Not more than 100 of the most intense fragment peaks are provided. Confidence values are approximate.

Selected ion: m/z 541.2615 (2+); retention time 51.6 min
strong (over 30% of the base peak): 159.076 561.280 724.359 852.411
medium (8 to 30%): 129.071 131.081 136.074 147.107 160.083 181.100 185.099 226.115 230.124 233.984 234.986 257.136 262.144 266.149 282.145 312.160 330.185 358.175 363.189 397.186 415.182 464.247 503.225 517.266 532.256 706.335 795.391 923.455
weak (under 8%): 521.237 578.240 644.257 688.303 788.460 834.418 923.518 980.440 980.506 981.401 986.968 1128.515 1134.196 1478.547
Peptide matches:
  TGAGAYPTTDK (confidence 0.99)
PTMs: none | Elemental formula: C46H72N12O18 | Precursor error: -0.3 ppm | Matched intensity: 62% | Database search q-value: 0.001 | Precursor neutral mass: 1080.508 Da
Peak assignments: 561.280 (y5), 852.411 (y8), 159.076 (b2), 724.359 (y6), 923.455 (y9), 136.074 (imm(Y)), 415.182 (int. PTTD), 131.081 (a2), 262.144 (y2), 363.189 (y3), 795.391 (y7), 358.175 (b5), 503.225 (b6-H2O), 532.256 (p-H2O 2+), 706.335 (y6-H2O), 521.237 (b6)

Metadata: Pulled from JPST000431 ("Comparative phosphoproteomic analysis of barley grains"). Sample conditions: organism: Hordeum vulgare; material: seed embryo; extract: phosphopeptide enrichment (HAMMOC). enzyme=trypsin. Tandem mass spectra were obtained on TripleTOF 5600.